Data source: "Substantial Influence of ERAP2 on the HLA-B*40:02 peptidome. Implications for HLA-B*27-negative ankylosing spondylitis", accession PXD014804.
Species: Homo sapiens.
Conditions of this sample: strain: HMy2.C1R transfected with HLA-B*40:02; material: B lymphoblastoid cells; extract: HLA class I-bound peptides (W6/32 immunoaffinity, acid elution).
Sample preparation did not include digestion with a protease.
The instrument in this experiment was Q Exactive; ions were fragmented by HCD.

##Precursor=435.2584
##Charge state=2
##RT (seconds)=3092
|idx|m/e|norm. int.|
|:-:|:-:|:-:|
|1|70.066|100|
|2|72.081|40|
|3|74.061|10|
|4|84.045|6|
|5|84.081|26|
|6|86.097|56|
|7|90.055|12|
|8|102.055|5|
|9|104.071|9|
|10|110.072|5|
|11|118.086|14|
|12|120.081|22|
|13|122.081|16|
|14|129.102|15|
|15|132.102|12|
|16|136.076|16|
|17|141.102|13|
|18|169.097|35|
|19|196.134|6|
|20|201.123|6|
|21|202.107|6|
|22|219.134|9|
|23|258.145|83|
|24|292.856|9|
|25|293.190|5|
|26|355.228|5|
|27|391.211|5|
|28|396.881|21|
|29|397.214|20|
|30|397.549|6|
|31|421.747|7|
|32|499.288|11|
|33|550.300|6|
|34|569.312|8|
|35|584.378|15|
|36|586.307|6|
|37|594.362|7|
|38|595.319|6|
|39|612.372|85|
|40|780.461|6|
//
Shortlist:
* KEALGIPAA, 98%
Modifications: none; Formula: C39H68N10O12; Calculated mass: 868.5018 Da; Mass error: +0.5 ppm; Share of listed intensity explained: 61%; Bond coverage: 4 of 8; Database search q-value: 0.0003; Species: Homo sapiens; Stretches of unproven order: K1-E2, A3-G5, P7-A8
Marked peaks:
y1 90.06
b2 258.15
b5 499.29
b6 612.37
b8 780.46
b6-H2O 594.36
a6 584.38
int(PA-CO) 141.10
int(PA) 169.10
imm P 70.07
imm E-H2O 84.05
imm K-NH3 84.08
imm L/I 86.10
imm E 102.06